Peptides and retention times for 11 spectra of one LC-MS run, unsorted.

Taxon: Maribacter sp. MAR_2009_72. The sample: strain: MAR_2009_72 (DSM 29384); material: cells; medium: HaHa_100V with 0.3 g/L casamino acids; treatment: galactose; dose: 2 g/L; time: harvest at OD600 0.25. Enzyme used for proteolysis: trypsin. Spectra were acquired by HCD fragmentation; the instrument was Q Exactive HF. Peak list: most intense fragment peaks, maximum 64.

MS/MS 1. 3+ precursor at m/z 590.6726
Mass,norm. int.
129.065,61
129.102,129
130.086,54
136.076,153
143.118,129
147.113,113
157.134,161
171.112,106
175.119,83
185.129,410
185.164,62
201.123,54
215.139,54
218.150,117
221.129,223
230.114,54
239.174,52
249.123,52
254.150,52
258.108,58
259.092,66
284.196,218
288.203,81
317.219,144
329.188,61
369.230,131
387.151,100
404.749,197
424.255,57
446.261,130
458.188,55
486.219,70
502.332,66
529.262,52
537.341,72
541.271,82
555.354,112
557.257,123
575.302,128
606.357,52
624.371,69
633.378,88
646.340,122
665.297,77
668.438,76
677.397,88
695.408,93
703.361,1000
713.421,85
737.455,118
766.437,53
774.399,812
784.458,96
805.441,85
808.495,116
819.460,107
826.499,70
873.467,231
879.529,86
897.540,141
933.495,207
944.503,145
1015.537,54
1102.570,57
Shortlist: {"IAVLTGLSAAVAGAEEVAK": "almost certain"}
Marked peaks: y(7) at 703.361, y(8) at 774.399, b(2) at 185.129, y(9) at 873.467, b(3) at 284.196, a(2) at 157.134, y(10) at 944.503, y(3) at 317.219, b(10) at 897.540, y(4) at 446.261, y(1)-H2O at 129.102, internal AV-CO at 143.118, y(5) at 575.302, y(6) at 646.340, b(8)-H2O at 737.455, y(2) at 218.150, b(9)-H2O at 808.495, y(1) at 147.113, b(6) at 555.354, internal AV at 171.112, internal GAEE at 387.151, b(10)-H2O at 879.529, b(7) at 668.438, b(6)-H2O at 537.341, b(9) at 826.499, internal EE at 259.092, internal AG at 129.065, internal GAE at 258.108, y(12) at 1102.570, internal LT at 215.139, internal SAA at 230.114, y(2)-NH3 at 201.123, y(1)-NH3 at 130.086, y(11) at 1015.537
tR = 71.8 min

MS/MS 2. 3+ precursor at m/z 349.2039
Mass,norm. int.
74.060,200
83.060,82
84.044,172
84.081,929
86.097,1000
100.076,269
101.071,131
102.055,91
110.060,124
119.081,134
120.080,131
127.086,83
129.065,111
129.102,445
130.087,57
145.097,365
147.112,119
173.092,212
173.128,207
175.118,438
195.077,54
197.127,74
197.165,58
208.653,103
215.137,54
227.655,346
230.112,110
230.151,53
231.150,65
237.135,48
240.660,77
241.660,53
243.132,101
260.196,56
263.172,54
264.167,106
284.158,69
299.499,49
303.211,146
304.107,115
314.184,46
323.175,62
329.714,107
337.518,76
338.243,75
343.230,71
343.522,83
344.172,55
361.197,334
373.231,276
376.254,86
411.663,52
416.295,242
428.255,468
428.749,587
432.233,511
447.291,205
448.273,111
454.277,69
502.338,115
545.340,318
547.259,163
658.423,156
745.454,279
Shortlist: {"ATQSLEIKR": "almost certain"}
Marked peaks: immonium L/I at 86.097, immonium K-NH3 at 84.081, y(7)-NH3^2 at 428.749, y(7)-H2O^2 at 428.255, y(1) at 175.118, a(2) at 145.097, y(4) at 545.340, y(6) at 745.454, y(6)^2 at 373.231, y(3) at 416.295, b(2) at 173.092, immonium T at 74.060, immonium E-H2O at 84.044, y(5) at 658.423, y(2) at 303.211, immonium Q at 101.071, internal TQ at 230.112, y(5)^2 at 329.714, y(4)-H2O^2 at 264.167, y(3)^2 at 208.653, internal LE at 243.132, immonium E at 102.055, internal LE-CO at 215.137
tR = 18.2 min

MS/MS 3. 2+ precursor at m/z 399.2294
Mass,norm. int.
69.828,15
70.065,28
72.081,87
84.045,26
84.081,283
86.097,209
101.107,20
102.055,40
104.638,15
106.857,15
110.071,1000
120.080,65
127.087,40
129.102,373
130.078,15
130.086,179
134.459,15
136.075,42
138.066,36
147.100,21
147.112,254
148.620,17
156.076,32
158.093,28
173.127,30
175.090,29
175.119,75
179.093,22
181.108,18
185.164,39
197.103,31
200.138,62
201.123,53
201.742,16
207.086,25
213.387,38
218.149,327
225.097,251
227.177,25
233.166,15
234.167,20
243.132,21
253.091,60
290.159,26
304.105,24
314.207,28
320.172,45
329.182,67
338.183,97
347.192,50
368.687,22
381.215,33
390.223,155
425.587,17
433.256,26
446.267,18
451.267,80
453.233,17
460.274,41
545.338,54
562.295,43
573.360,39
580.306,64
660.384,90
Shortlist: {"HSIIEAK": "almost certain"}
Marked peaks: immonium H at 110.071, y(1)-H2O at 129.102, y(2) at 218.149, immonium K-NH3 at 84.081, y(1) at 147.112, b(2) at 225.097, immonium L/I at 86.097, y(1)-NH3 at 130.086, precursor-H2O^2 at 390.223, b(3) at 338.183, y(6) at 660.384, b(4) at 451.267, y(3)-H2O at 329.182, b(5) at 580.306, y(2)-H2O at 200.138, y(2)-NH3 at 201.123, y(3) at 347.192, b(3)-H2O at 320.172, b(5)-H2O at 562.295, y(4) at 460.274, immonium E at 102.055, y(5) at 573.360, a(2) at 197.103, internal SII at 314.207, immonium E-H2O at 84.045, b(4)-H2O at 433.256, internal II at 227.177, b(2)-H2O at 207.086, internal IE at 243.132, immonium K at 101.107
tR = 15.2 min

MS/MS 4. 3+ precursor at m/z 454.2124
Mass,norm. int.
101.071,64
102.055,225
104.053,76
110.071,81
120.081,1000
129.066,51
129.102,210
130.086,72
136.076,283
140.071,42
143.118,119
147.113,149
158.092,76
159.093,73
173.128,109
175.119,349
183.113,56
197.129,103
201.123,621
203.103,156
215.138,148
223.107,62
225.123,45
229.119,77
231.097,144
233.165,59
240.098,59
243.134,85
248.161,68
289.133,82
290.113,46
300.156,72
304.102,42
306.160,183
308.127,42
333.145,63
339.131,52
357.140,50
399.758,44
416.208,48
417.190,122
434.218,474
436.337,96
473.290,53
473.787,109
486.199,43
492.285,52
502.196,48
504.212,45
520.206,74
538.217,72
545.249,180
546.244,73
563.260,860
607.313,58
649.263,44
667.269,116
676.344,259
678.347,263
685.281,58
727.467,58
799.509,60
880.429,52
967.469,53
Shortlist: {"TEYSGFLEQMR": "almost certain"}
Marked peaks: immonium F at 120.081, y(4) at 563.260, y(3) at 434.218, y(1) at 175.119, immonium Y at 136.076, y(5) at 676.344, immonium E at 102.055, y(2) at 306.160, y(4)-H2O at 545.249, a(2) at 203.103, internal LE-CO at 215.138, b(2) at 231.097, y(3)-NH3 at 417.190, b(6)-H2O at 667.269, internal LE at 243.134, y(2)-NH3 at 289.133, immonium M at 104.053, y(1)-NH3 at 158.092, b(5)-H2O at 520.206, b(5) at 538.217, immonium Q at 101.071, b(6) at 685.281, y(8) at 967.469, y(7) at 880.429, y(3)-H2O at 416.208, internal YSG-H2O at 290.113, internal LE-H2O at 225.123, internal YSG at 308.127
Likely also present: DIADLMTK [z=2] - y(1) at 147.113, b(2) at 229.119, y(2) at 248.161, b(3) at 300.156, y(4) at 492.285, y(5) at 607.313, y(6) at 678.347
tR = 54.5 min

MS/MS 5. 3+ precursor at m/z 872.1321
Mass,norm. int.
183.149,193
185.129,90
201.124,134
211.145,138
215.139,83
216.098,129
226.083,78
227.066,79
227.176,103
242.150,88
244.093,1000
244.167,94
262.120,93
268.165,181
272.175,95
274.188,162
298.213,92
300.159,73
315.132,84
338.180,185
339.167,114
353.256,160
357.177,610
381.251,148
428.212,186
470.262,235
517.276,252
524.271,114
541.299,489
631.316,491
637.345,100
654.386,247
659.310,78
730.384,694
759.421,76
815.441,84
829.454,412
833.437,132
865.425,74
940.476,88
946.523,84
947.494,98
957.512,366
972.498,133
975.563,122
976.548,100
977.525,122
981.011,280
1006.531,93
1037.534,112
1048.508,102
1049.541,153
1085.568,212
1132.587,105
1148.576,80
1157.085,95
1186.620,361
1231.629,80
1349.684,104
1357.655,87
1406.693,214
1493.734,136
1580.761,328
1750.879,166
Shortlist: {"DQIIALPIGISSGYTQQVVNGGEVR": "almost certain"}
Marked peaks: b(2) at 244.093, y(7) at 730.384, b(3) at 357.177, y(6) at 631.316, b(5) at 541.299, y(8) at 829.454, y(9) at 957.512, y(11) at 1186.620, y(15) at 1580.761, y(19)^2 at 981.011, y(5) at 517.276, b(6) at 654.386, b(4) at 470.262, y(13) at 1406.693, y(10) at 1085.568, internal LP-CO at 183.149, internal PIG at 268.165, y(17) at 1750.879, y(2) at 274.188, internal LPIG at 381.251, internal LP at 211.145, y(14) at 1493.734, internal IS at 201.124, y(19)-NH3^2 at 972.498, a(2) at 216.098, b(5)-NH3 at 524.271, b(3)-H2O at 339.167, y(12) at 1349.684, internal II at 227.176, internal IIA at 298.213, internal IA at 185.129, internal QI at 242.150, b(2)-NH3 at 227.066, b(2)-H2O at 226.083
tR = 75.7 min

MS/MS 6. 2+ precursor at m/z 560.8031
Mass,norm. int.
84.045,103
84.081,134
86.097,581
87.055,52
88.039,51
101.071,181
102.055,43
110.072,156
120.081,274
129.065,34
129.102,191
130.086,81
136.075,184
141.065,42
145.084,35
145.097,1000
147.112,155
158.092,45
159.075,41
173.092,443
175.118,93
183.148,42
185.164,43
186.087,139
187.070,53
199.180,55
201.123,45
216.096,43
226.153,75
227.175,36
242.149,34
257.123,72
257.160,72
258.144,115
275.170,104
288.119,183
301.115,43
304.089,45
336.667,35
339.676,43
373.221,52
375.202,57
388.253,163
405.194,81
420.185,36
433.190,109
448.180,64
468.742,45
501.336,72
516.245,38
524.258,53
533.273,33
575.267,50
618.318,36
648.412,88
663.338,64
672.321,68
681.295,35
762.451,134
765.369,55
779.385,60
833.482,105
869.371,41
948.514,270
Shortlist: {"TADANFLLQK": "almost certain"}
Marked peaks: a(2) at 145.097, immonium L/I at 86.097, b(2) at 173.092, immonium F at 120.081, y(8) at 948.514, y(1)-H2O at 129.102, b(3) at 288.119, immonium Q at 101.071, y(3) at 388.253, y(1) at 147.112, internal AN at 186.087, y(6) at 762.451, immonium K-NH3 at 84.081, y(2)-NH3 at 258.144, y(7) at 833.482, y(2) at 275.170, immonium Q-NH3 at 84.045, y(5) at 648.412, y(1)-NH3 at 130.086, y(2)-H2O at 257.160, y(4) at 501.336, internal DANF at 448.180, internal NFL at 375.202, internal LL-CO at 199.180, internal AD at 187.070, immonium N at 87.055, y(6)-NH3^2 at 373.221, immonium D at 88.039, internal AN-CO at 158.092, internal DAN at 301.115, internal AD-CO at 159.075, internal LL at 227.175, internal LQ at 242.149
tR = 45.5 min

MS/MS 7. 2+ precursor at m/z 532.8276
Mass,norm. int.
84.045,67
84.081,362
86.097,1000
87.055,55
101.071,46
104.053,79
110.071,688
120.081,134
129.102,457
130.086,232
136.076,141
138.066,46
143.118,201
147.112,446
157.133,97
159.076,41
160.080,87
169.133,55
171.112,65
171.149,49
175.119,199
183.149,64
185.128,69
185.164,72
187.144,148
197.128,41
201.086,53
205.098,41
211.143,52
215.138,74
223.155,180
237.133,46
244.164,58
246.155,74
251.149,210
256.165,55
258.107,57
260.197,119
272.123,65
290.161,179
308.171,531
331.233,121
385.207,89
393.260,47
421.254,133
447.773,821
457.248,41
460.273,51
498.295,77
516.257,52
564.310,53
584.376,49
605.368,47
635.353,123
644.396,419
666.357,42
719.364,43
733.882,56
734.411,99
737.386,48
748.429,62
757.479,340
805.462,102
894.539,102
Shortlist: {"AVHILAEALK": "almost certain"}
Marked peaks: immonium L/I at 86.097, y(8)^2 at 447.773, immonium H at 110.071, b(3) at 308.171, y(1)-H2O at 129.102, y(1) at 147.112, y(6) at 644.396, immonium K-NH3 at 84.081, y(7) at 757.479, y(1)-NH3 at 130.086, internal HI at 251.149, a(2) at 143.118, internal HI-CO at 223.155, b(3)-H2O at 290.161, b(4) at 421.254, y(3) at 331.233, y(2) at 260.197, y(8) at 894.539, b(8) at 805.462, b(7) at 734.411, internal LA-CO at 157.133, internal LAEA at 385.207, internal LA at 185.128, immonium E-H2O at 84.045, internal AEA at 272.123, b(2) at 171.112, internal AE at 201.086, y(4) at 460.273, a(4) at 393.260, b(6) at 605.368, internal VH at 237.133
tR = 36.5 min

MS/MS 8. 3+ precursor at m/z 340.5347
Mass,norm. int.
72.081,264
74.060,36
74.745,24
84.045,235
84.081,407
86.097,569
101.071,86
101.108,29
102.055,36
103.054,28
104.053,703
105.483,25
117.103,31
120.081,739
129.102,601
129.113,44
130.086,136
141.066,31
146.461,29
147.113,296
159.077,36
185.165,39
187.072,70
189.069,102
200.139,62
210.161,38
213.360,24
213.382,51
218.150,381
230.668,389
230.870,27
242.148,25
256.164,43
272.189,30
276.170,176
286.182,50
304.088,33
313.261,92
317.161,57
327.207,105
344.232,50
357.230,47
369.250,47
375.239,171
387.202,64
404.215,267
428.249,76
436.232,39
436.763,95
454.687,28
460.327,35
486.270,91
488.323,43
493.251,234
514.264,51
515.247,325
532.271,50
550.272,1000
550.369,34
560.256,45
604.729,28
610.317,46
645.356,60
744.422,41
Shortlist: {"FKVIQGEAK": "almost certain"}
Marked peaks: immonium F at 120.081, y(1)-H2O at 129.102, immonium L/I at 86.097, immonium K-NH3 at 84.081, y(2) at 218.150, y(5)-NH3 at 515.247, y(1) at 147.113, y(4) at 404.215, immonium V at 72.081, immonium E-H2O at 84.045, b(2) at 276.170, b(3) at 375.239, y(1)-NH3 at 130.086, y(8)^2 at 436.763, immonium Q at 101.071, y(8)-NH3^2 at 428.249, internal GE at 187.072, y(2)-H2O at 200.139, y(6) at 645.356, y(5)-H2O at 514.264, y(5) at 532.271, b(3)-H2O at 357.230, b(4) at 488.323, y(7) at 744.422, immonium E at 102.055, y(1)^2 at 74.060, internal GE-CO at 159.077, a(4) at 460.327, immonium K at 101.108, internal IQ at 242.148
tR = 20.3 min

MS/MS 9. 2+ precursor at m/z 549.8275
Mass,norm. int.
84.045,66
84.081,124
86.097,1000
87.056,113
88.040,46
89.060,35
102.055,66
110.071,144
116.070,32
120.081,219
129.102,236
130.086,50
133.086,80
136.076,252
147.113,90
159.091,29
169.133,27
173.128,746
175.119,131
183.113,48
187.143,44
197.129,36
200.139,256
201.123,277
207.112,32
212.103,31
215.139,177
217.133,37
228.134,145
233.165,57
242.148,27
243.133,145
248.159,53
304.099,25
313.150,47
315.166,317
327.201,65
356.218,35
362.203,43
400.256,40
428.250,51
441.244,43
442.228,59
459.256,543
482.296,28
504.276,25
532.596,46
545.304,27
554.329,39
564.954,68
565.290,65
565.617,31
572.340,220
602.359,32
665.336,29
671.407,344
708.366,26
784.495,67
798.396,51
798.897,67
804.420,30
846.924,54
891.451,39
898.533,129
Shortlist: {"SINIVLPNTK": "almost certain"}
Marked peaks: immonium L/I at 86.097, a(2) at 173.128, y(4) at 459.256, y(6) at 671.407, b(3) at 315.166, b(2) at 201.123, internal IN-CO at 200.139, y(1)-H2O at 129.102, y(5) at 572.340, internal IN at 228.134, y(8) at 898.533, immonium K-NH3 at 84.081, immonium N at 87.056, y(1) at 147.113, y(7) at 784.495, y(6)-H2O^2 at 327.201, y(4)-NH3 at 442.228, y(2) at 248.159, b(4) at 428.250, y(1)-NH3 at 130.086, b(2)-H2O at 183.113, internal PNT at 313.150, y(4)-H2O at 441.244, y(3) at 362.203, a(4) at 400.256, y(5)-H2O at 554.329, internal PN at 212.103
tR = 45.8 min

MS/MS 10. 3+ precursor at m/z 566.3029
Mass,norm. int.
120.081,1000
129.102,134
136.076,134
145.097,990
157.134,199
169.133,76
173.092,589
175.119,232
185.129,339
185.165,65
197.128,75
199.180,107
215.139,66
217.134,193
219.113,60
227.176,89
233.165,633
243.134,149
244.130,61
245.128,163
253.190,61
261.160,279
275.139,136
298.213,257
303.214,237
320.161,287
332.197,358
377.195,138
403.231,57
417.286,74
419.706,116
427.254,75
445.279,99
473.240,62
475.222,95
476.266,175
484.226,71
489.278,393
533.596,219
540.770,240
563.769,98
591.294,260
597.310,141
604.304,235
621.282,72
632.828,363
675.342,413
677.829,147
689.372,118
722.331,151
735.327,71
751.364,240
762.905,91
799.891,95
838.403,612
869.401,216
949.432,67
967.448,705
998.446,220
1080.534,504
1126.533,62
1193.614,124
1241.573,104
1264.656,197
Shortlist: {"TAFIALLEYADGEKR": "almost certain"}
Marked peaks: immonium F at 120.081, a(2) at 145.097, y(8) at 967.448, internal FI-CO at 233.165, y(7) at 838.403, b(2) at 173.092, y(9) at 1080.534, y(6) at 675.342, y(4) at 489.278, y(11)^2 at 632.828, internal AFI at 332.197, internal IA at 185.129, b(3) at 320.161, internal FI at 261.160, internal IAL at 298.213, y(9)^2 at 540.770, y(2) at 303.214, y(5) at 604.304, y(1) at 175.119, internal IA-CO at 157.134, y(11) at 1264.656, internal LE at 243.134, y(10)^2 at 597.310, immonium Y at 136.076, y(10) at 1193.614, y(12)^2 at 689.372, y(7)^2 at 419.706, internal LL-CO at 199.180, internal FIAL at 445.279, y(8)-H2O^2 at 475.222, y(13)^2 at 762.905, internal LL at 227.176, internal ALLE at 427.254, y(8)^2 at 484.226, y(8)-H2O at 949.432, internal LE-CO at 215.139, internal AF at 219.113, internal AFIA at 403.231
Likely also present: VPFLDKEFMDVAMR [z=3] - b(2) at 197.128, y(3) at 377.195, y(4) at 476.266, y(5) at 591.294, y(6) at 722.331, y(7) at 869.401, y(8) at 998.446, y(9) at 1126.533, y(10) at 1241.573
tR = 68.4 min

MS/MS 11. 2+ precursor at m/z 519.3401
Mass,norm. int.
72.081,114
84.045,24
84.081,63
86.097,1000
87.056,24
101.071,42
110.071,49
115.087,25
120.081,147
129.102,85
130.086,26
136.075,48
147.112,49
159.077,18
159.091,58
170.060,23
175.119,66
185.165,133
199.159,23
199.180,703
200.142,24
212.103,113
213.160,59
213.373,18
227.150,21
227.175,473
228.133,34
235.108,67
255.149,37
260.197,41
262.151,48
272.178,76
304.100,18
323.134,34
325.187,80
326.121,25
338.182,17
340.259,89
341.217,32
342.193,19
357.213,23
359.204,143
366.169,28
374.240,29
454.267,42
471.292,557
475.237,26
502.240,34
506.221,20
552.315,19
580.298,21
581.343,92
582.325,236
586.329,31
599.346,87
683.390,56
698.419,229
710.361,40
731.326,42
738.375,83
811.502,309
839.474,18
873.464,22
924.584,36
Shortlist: {"LLLVQPNLK": "almost certain"}
Marked peaks: immonium L/I at 86.097, a(2) at 199.180, y(4) at 471.292, b(2) at 227.175, y(7) at 811.502, y(5)-NH3 at 582.325, y(6) at 698.419, internal LV-CO at 185.165, immonium V at 72.081, internal PN at 212.103, b(3) at 340.259, y(5) at 599.346, y(1)-H2O at 129.102, internal VQP at 325.187, immonium K-NH3 at 84.081, internal LV at 213.160, y(1) at 147.112, y(4)-NH3 at 454.267, immonium Q at 101.071, y(2) at 260.197, y(8) at 924.584, internal VQ at 228.133, internal LVQ at 341.217, y(3) at 374.240, y(1)-NH3 at 130.086, immonium N at 87.056, immonium Q-NH3 at 84.045, y(3)-NH3 at 357.213
tR = 47.5 min